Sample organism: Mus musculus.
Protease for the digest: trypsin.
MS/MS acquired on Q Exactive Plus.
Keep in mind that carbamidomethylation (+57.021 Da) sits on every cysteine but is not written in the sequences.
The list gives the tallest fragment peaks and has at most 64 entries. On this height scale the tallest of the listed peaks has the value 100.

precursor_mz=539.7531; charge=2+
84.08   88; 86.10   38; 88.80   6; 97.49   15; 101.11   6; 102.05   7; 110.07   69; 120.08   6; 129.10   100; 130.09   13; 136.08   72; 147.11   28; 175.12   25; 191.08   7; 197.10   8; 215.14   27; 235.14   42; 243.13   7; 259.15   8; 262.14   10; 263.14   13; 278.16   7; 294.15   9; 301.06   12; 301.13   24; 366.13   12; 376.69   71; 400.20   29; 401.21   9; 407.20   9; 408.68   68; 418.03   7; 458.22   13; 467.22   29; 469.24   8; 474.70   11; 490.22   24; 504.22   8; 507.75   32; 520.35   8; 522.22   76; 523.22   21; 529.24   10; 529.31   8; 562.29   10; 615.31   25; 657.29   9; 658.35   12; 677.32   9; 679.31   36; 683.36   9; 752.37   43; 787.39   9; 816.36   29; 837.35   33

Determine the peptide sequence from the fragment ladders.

The precursor, m/z 539.7531 with charge state 2+, has neutral mass 1077.492 Da.

y series read C-terminus first; origin at water plus a proton (19.018):
y1 147.11: +128.09 = K
y2 294.15: +147.04 = M(+15.99)
y(n) 679.31: +385.16 = an unread stretch
y(n) 816.36: +137.05 = H
The last y ion falls 262.14 short of MH+, which corresponds to a gap (could be V + Y, in either order)

Starting from a proton (1.007), the b series reads from the N-terminus:
b2 263.14: +262.13 = a gap (could be V + Y, in either order)
b3 400.20: +137.06 = H
b4 529.24: +129.04 = E
b5 657.29: +128.05 = Q
MH+ - H2O - last b ion: 403.20 = an unread stretch

Across the two ladders, b 657.29 to the complement of y 294.15: 128.07 = Q

The steps fix (262.13 Da)HEQQM[Oxidation]K, where a mass stands for residues that they leave open.

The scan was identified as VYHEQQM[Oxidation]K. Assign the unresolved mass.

262.13 = VY (calculated 262.132)
The peptide's calculated mass is 1077.491 Da.

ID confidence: 99%
Fragment annotation: 129.10 (y1-H2O) | 84.08 (imm(K-NH3)) | 136.08 (imm(Y)) | 376.69 (y6-CH4SO 2+) | 110.07 (imm(H)) | 408.68 (y6 2+) | 752.37 (y6-CH4SO) | 235.14 (a2) | 679.31 (y5) | 507.75 (prec-CH4SO 2+) | 400.20 (b3) | 816.36 (y6) | 147.11 (y1) | 615.31 (y5-CH4SO) | 490.22 (y7 2+) | 458.22 (y7-CH4SO 2+) | 130.09 (y1-NH3) | 263.14 (b2) | 529.24 (b4) | 294.15 (y2) | 657.29 (b5) | 102.05 (imm(E)) | 101.11 (imm(K))